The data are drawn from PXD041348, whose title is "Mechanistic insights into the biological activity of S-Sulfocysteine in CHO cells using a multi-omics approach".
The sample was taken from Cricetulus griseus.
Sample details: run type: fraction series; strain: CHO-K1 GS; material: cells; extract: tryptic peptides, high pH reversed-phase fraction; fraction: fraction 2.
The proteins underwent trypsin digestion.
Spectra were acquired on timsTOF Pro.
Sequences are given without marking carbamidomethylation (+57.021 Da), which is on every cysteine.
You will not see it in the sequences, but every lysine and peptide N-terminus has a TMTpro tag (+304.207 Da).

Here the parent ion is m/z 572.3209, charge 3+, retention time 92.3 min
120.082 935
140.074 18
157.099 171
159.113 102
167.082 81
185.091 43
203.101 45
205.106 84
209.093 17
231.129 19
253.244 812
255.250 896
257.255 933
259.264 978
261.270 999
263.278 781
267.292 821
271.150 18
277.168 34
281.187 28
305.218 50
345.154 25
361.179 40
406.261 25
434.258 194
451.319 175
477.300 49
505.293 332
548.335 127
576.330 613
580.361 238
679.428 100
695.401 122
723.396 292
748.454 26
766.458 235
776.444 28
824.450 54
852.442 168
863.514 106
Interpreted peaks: 451.319 y1 +K; 580.361 y2 +E; 679.428 y3 +V; 766.458 y4 +S; 863.514 y5 +P; 434.258 b1 +E; 505.293 b2 +A; 576.330 b3 +A; 723.396 b4 +F; 852.442 b5 +E; 748.454 y4-H2O; 406.261 a1; 477.300 a2; 548.335 a3; 695.401 a4; 824.450 a5; 120.082 immonium F
First choice: EAAFEPSVEK
Match probability: 0.99
PTMs: only the fixed ones | Precursor error: -1.5 ppm | Taxon: Cricetulus griseus | Stretches of unproven order: none